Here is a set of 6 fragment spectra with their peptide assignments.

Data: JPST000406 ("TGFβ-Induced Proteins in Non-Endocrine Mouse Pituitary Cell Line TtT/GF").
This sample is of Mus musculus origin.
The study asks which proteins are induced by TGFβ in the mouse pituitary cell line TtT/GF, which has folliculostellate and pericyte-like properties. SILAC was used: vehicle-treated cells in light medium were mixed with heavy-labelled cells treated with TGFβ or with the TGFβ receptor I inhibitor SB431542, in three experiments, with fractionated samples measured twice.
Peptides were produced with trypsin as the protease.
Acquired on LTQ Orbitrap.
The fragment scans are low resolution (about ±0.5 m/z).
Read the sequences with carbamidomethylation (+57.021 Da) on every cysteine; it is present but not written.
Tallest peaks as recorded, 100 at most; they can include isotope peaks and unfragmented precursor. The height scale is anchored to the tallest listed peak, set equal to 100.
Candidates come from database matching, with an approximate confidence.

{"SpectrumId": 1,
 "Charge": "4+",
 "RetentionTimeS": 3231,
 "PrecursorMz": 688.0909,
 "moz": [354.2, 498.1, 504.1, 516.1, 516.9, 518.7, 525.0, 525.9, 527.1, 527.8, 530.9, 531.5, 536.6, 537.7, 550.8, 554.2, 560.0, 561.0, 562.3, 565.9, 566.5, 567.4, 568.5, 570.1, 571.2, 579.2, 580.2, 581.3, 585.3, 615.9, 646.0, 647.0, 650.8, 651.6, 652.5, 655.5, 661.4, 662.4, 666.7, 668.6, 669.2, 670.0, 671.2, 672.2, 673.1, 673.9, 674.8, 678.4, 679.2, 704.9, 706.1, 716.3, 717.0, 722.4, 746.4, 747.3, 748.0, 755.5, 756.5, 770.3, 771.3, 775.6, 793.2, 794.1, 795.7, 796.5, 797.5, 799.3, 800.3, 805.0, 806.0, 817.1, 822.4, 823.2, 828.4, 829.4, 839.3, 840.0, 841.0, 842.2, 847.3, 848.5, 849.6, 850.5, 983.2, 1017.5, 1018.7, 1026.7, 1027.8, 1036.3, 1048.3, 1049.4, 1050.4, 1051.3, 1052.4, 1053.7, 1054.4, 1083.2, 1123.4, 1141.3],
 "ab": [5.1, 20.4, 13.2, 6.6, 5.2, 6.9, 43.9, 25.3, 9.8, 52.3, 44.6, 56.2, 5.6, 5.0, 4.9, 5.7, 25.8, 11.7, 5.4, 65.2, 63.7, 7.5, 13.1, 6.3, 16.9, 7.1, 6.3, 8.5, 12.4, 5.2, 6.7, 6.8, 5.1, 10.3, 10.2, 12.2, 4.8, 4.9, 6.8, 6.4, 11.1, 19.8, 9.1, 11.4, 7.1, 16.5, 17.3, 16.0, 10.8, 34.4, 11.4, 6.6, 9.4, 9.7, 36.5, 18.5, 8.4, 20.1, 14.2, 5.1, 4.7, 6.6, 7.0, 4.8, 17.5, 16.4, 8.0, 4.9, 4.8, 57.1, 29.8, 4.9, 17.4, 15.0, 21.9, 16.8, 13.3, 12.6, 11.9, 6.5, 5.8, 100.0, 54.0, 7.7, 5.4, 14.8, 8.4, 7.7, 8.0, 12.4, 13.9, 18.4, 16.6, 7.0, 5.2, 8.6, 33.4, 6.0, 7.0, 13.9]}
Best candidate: TNHIGHTGYLNTVTVSPDGSLCASGGK(+6.02)
Reliability: 99%
Peak labels: y4 = 354.2, y11++ = 527.8, b16+++ = 565.9, y6 = 585.3, b12++ = 655.5, b13++ = 704.9, b14-H2O++ = 746.4, b14++ = 755.5, b15++ = 805.0, y17++ = 828.4, b16++ = 848.5, b19++ = 983.2, b20++ = 1026.7, y11 = 1054.4, b21++ = 1083.2

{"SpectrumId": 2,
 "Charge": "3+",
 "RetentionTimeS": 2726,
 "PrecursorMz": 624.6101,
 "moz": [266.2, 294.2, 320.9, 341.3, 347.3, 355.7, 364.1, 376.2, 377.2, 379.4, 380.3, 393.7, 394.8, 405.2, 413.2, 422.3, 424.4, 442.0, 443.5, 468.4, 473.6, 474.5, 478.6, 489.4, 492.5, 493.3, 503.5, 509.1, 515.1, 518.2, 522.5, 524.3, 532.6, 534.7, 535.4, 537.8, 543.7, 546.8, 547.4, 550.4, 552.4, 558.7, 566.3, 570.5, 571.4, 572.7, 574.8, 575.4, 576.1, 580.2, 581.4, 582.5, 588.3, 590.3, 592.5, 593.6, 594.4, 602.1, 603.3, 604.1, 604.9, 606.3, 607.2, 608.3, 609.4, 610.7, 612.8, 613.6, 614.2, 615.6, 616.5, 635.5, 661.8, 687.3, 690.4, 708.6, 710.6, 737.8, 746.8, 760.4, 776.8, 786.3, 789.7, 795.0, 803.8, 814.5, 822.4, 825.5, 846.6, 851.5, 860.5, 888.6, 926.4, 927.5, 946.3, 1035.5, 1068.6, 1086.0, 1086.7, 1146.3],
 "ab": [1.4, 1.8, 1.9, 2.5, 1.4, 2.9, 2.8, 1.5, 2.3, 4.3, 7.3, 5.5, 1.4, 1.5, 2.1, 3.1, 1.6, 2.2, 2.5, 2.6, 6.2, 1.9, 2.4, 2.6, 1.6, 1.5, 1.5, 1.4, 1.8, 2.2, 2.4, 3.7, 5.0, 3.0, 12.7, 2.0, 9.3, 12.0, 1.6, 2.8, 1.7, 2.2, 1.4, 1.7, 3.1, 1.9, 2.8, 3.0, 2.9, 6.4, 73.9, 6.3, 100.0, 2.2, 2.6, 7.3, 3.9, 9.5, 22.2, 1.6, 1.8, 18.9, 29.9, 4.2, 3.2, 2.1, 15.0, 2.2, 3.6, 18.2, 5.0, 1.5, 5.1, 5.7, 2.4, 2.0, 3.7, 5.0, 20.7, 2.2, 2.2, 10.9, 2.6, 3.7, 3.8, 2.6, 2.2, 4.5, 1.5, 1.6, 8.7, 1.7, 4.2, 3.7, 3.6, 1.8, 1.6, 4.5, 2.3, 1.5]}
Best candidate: HPECYVCTDCGINLK(+6.02)
Reliability: 99%
Peak labels: b3 = 364.1, y3 = 380.3, y9++ = 543.7, y5 = 550.4, b9++ = 581.4, b10++ = 661.8, b5 = 687.3, b11++ = 690.4, y6 = 710.6, b12++ = 746.8, b6 = 786.3, y7 = 825.5, b14++ = 860.5, b7 = 946.3, y9 = 1086.7

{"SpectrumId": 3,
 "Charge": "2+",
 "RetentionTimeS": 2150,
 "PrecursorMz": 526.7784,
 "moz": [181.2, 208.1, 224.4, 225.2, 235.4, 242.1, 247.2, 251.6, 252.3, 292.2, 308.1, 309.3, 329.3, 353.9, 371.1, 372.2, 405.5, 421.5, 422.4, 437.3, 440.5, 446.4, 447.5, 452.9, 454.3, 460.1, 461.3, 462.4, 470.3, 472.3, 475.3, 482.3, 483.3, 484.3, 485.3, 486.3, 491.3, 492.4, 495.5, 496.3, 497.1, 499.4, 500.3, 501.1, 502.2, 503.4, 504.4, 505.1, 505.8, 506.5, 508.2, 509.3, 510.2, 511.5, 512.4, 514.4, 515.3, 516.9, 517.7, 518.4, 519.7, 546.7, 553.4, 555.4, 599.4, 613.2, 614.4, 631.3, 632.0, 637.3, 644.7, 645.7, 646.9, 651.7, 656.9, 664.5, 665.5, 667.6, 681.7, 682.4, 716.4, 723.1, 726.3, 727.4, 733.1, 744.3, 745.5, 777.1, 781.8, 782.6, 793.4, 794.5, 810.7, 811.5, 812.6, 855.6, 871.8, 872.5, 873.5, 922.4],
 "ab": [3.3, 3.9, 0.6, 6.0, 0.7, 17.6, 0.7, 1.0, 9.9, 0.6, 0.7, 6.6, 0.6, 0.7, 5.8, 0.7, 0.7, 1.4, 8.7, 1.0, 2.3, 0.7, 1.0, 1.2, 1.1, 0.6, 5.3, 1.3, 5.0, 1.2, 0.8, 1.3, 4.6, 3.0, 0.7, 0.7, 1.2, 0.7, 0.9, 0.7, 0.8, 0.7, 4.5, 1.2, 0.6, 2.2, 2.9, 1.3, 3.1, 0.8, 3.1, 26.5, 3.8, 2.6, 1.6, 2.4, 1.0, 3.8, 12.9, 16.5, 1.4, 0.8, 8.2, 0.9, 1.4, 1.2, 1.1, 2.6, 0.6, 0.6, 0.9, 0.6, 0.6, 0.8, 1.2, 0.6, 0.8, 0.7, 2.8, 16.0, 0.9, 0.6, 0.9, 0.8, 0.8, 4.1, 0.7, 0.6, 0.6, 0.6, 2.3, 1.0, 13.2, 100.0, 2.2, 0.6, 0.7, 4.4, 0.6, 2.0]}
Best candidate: LQEEMLQR(+6.02)
Reliability: 99%
Peak labels: y1 = 181.2, b2-NH3 = 225.2, b2 = 242.1, y2 = 309.3, b3 = 371.1, b3 M+1 = 372.2, y3 = 422.4, y7++ = 470.3, b4-NH3 = 483.3, b4 = 500.3, b4 M+1 = 501.1, p-H2O++ = 517.7, y4 = 553.4, b5 = 631.3, y5 = 682.4, b6 = 744.3, y6-H2O = 793.4, y6-H2O M+1 = 794.5, y6 = 811.5, y6 M+1 = 812.6, b7 = 872.5, b7 M+1 = 873.5, y7-NH3 = 922.4

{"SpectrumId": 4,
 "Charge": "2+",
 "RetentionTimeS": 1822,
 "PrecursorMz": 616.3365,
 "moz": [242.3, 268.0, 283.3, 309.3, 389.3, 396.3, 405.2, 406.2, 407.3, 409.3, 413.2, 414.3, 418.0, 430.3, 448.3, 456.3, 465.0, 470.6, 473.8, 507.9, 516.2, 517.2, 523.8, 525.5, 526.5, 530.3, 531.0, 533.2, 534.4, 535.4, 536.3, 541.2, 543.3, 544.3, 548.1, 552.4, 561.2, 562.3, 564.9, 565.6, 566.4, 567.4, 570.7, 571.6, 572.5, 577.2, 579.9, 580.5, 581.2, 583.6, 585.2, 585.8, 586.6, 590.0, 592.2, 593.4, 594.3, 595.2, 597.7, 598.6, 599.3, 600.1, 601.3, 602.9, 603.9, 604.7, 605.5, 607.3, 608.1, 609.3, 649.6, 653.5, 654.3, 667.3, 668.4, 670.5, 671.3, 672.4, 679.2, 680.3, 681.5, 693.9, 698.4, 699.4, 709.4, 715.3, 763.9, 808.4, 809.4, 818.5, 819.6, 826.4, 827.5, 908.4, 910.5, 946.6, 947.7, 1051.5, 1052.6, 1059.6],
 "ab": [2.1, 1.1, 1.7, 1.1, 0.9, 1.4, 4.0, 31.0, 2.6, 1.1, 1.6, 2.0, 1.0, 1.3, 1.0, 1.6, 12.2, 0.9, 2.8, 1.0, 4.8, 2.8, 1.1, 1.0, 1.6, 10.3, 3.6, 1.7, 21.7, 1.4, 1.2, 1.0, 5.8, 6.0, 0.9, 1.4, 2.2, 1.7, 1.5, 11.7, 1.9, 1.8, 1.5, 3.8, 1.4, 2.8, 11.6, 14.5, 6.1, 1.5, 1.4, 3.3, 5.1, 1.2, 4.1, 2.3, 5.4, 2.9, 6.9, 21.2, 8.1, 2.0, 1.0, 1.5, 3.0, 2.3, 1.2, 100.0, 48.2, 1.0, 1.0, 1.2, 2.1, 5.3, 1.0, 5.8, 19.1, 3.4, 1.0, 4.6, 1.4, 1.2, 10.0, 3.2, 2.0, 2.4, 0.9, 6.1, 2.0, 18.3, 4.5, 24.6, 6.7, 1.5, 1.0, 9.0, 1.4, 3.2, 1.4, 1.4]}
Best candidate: ATIQFHQPQR(+6.02)
Reliability: 99%
Peak labels: y3 = 406.2, y3 M+1 = 407.3, y7++ = 473.8, y8++ = 530.3, y4 = 534.4, y4 M+1 = 535.4, b5-H2O = 543.3, b5-NH3 = 544.3, b5 = 561.2, p-H2O++ = 607.3, y5-NH3 = 654.3, y5 = 671.3, y5 M+1 = 672.4, b6-H2O = 680.3, b6-H2O M+1 = 681.5, b6 = 698.4, b6 M+1 = 699.4, b7-H2O = 808.4, y6 = 818.5, y6 M+1 = 819.6, b7 = 826.4, b7 M+1 = 827.5, y7 = 946.6, y7 M+1 = 947.7, b9 = 1051.5, b9 M+1 = 1052.6

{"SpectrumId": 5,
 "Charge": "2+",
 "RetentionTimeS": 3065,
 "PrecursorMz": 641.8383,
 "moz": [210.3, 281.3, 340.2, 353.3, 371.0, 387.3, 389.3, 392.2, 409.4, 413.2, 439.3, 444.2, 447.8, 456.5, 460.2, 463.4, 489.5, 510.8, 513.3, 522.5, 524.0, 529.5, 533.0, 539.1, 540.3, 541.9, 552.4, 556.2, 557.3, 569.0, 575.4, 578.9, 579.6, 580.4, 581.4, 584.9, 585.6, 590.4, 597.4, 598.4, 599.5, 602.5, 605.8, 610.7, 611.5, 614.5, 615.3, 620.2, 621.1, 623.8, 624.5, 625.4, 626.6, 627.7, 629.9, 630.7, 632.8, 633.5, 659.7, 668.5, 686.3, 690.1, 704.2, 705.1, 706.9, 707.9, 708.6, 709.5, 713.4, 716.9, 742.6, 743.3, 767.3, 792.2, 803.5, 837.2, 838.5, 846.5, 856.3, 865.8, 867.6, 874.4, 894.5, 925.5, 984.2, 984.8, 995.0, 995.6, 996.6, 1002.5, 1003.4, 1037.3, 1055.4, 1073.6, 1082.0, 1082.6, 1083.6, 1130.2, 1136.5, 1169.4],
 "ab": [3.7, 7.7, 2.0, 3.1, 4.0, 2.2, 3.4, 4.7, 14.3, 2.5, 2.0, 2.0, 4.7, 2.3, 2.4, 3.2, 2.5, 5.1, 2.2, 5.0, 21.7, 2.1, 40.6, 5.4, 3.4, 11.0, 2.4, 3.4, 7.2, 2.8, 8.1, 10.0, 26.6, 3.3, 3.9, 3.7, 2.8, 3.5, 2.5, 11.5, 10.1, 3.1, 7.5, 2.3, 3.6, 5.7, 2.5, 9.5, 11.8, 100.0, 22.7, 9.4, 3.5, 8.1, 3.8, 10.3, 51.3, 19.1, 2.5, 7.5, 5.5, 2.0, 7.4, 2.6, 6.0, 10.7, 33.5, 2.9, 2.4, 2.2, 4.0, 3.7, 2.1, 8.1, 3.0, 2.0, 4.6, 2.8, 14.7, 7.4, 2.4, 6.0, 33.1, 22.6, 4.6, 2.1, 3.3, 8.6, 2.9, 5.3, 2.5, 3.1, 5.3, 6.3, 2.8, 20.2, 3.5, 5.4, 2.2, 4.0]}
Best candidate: LSSTWEGIQAGK(+6.02)
Reliability: 99%
Peak labels: y2 = 210.3, y3 = 281.3, b4 = 389.3, y4 = 409.4, y5 = 522.5, y10-H2O++ = 533.0, y10++ = 541.9, b5-H2O = 557.3, b5 = 575.4, y6 = 579.6, y6 M+1 = 580.4, p-H2O++ = 632.8, b6-H2O = 686.3, y7 = 708.6, y7 M+1 = 709.5, b8 = 874.4, y8 = 894.5, y9 = 995.6, y9 M+1 = 996.6, b9 = 1002.5, b9 M+1 = 1003.4, b10 = 1073.6, y10 = 1082.6, y10 M+1 = 1083.6

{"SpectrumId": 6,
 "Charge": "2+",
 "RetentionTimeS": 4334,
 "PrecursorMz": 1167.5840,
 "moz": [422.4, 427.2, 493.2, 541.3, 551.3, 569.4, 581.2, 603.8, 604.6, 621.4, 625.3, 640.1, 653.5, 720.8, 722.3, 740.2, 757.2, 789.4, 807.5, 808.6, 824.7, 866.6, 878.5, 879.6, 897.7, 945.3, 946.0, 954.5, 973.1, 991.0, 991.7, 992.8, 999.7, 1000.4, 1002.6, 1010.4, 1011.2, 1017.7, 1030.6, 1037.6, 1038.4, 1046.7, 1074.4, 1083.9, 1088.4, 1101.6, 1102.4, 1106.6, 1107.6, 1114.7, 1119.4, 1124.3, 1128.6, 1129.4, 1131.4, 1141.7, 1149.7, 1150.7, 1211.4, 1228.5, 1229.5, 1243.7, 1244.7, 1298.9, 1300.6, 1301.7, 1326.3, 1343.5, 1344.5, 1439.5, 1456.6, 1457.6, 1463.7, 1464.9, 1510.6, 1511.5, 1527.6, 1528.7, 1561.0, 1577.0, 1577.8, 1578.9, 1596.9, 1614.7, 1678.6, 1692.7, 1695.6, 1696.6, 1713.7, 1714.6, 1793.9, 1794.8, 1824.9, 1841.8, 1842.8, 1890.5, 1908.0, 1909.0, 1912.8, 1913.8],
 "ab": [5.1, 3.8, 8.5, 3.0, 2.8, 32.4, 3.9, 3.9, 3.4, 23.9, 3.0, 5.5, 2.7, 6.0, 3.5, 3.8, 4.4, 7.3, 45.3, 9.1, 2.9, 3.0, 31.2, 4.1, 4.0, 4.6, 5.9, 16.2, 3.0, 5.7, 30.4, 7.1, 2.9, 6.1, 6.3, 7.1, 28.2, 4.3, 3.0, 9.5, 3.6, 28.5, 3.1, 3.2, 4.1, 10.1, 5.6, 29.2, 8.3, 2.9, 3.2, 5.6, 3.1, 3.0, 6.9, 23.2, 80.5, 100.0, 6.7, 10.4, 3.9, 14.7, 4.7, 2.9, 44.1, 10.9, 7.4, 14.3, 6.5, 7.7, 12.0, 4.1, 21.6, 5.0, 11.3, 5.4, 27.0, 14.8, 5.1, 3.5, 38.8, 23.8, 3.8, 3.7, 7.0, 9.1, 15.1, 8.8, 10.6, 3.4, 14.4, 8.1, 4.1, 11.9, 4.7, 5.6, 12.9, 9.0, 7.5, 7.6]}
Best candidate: NQALNTDNYGHDLASVQALQR(+6.02)
Reliability: 99%
Peak labels: y3 = 422.4, b4 = 427.2, y4 = 493.2, b5 = 541.3, y5 = 621.4, b6-NH3 = 625.3, b7-NH3 = 740.2, b7 = 757.2, y7 = 807.5, y7 M+1 = 808.6, y8 = 878.5, y8 M+1 = 879.6, y17++ = 954.5, y9 = 991.7, y9 M+1 = 992.8, y18++ = 1011.2, y19-H2O++ = 1037.6, y19++ = 1046.7, b10-NH3 = 1074.4, y20-H2O++ = 1101.6, y10 = 1106.6, y10 M+1 = 1107.6, b11 = 1228.5, b11 M+1 = 1229.5, y11 = 1243.7, y11 M+1 = 1244.7, y12 = 1300.6, y12 M+1 = 1301.7, b12 = 1343.5, b12 M+1 = 1344.5, b13-NH3 = 1439.5, b13 = 1456.6, b13 M+1 = 1457.6, y13 = 1463.7, b14-NH3 = 1510.6, b14-NH3 M+1 = 1511.5, b14 = 1527.6, b14 M+1 = 1528.7, y14 = 1577.8, y14 M+1 = 1578.9, b15 = 1614.7, b16-H2O = 1695.6, b16-H2O M+1 = 1696.6, b16 = 1713.7, b16 M+1 = 1714.6, y16 = 1793.9, y16 M+1 = 1794.8, b17 = 1841.8, b17 M+1 = 1842.8, y17 = 1908.0, y17 M+1 = 1909.0, b18 = 1912.8, b18 M+1 = 1913.8